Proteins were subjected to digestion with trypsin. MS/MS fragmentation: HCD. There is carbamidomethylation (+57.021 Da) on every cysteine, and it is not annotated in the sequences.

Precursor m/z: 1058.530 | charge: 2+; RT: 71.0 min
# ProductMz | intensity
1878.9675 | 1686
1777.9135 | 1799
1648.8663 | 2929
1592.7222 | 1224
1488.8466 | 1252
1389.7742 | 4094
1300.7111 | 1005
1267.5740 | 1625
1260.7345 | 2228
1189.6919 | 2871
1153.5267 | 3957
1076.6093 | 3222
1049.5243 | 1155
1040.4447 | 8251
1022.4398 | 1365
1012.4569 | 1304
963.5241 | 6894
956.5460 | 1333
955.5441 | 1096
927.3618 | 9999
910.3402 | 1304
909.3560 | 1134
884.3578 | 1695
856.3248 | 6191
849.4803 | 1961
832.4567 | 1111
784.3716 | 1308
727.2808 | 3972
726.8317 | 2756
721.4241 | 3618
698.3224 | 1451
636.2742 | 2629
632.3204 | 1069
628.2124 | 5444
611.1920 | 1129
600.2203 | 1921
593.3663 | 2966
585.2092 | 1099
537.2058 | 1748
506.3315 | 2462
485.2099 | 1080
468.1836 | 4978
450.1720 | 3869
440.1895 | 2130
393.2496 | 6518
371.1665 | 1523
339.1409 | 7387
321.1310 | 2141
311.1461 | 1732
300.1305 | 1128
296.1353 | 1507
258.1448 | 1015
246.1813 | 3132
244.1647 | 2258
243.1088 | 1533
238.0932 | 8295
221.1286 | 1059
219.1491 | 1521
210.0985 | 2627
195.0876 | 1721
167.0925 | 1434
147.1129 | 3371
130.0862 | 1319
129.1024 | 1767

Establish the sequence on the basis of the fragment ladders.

With a charge of 2+, the precursor at m/z 1058.530 amounts to 2115.045 Da as a neutral molecule.

Beginning at water plus a proton (19.018), read the y ions from the C-terminus:
y1 147.1129: +128.0951 = K
y2 246.1813: +99.0684 = V
y3 393.2496: +147.0683 = F
y4 506.3315: +113.0819 = L/I
y5 593.3663: +87.0348 = S
y? 721.4241: +128.0578 = a mass that would fit Q, or A + G
y? 849.4803: +128.0562 = Q
y? 963.5241: +114.0438 = N
y? 1076.6093: +113.0852 = L/I
y? 1189.6919: +113.0826 = L/I
y? 1260.7345: +71.0426 = A
y? 1389.7742: +129.0397 = E
y? 1488.8466: +99.0724 = V
y? 1648.8663: +160.0197 = C(+57.02)
y? 1777.9135: +129.0472 = E
y? 1878.9675: +101.0540 = T
Remainder from the last y ion to MH+: 237.09 = an unassigned stretch

b series, read from the N-terminus, beginning at a proton (1.007):
b? 238.0932: +237.0859 = an unassigned stretch
b? 339.1409: +101.0477 = T
b? 468.1836: +129.0427 = E
b? 628.2124: +160.0288 = C(+57.02)
b? 727.2808: +99.0684 = V
b? 856.3248: +129.0440 = E
b? 927.3618: +71.0370 = A
b? 1040.4447: +113.0829 = L/I
b? 1153.5267: +113.0820 = L/I
b? 1267.5740: +114.0473 = N

Reading, N- to C-terminus: (237.0859 Da)TECVEALLNQ(128.0578 Da)SLFVK (unresolved stretches are given as masses). I and L are not distinguished.

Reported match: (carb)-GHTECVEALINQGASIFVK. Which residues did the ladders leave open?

237.0859 Da is (carb)-GH, whose residues add up to 237.086.
128.0578 Da is GA, whose residues add up to 128.059.
The peptide's calculated mass is 2115.042 Da.

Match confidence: 99%
Annotated peaks:
- y1-H2O, 129.1024
- y1-NH3, 130.0862
- y1, 147.1129
- a2, 210.0985
- b2, 238.0932
- NQ internal, 243.1088
- y2, 246.1813
- NQG internal, 300.1305
- a3, 311.1461
- b3-H2O, 321.1310
- b3, 339.1409
- NQGA internal, 371.1665
- y3, 393.2496
- a4, 440.1895
- b4-H2O, 450.1720
- b4, 468.1836
- y4, 506.3315
- y5, 593.3663
- a5, 600.2203
- b5, 628.2124
- b12^2+, 698.3224
- y7, 721.4241
- b13^2+, 726.8317
- b6, 727.2808
- y8-NH3, 832.4567
- y8, 849.4803
- b7, 856.3248
- b8-H2O, 909.3560
- b8, 927.3618
- y9, 963.5241
- a9, 1012.4569
- b9-H2O, 1022.4398
- b9, 1040.4447
- precursor-H2O^2+, 1049.5243
- y10, 1076.6093
- b10, 1153.5267
- y11, 1189.6919
- y12, 1260.7345
- b11, 1267.5740
- y13, 1389.7742
- y14, 1488.8466
- b15-H2O, 1592.7222
- y15, 1648.8663
- y16, 1777.9135
- y17, 1878.9675